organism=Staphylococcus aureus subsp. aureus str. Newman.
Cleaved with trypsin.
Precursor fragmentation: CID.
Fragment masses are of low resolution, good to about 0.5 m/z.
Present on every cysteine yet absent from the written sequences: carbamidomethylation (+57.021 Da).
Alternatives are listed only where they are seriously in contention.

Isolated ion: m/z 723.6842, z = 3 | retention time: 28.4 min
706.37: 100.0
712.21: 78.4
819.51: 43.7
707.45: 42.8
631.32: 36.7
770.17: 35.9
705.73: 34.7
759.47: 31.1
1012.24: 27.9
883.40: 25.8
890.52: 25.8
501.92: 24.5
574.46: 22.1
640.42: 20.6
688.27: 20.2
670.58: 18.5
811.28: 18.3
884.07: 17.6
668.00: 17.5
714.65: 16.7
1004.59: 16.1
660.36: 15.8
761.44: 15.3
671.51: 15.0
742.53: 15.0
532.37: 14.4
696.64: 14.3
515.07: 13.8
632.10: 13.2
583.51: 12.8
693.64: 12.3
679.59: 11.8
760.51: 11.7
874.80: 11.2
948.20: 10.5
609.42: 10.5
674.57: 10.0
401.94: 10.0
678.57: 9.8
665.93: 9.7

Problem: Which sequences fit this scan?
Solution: KYQHTTAATYNMQVQQEK [near certain]

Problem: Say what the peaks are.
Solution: 819.51 = b14^2; 631.32 = y5; 770.17 = b13^2; 705.73 = y12^2 or b12^2; 759.47 = y6 or b6; 1012.24 = b17^2 or y17-H2O^2; 890.52 = y7; 501.92 = b9^2; 574.46 = b10-H2O^2; 640.42 = b11^2 or b5-H2O; 670.58 = y11^2; 1004.59 = y8; 532.37 = y4; 583.51 = b10^2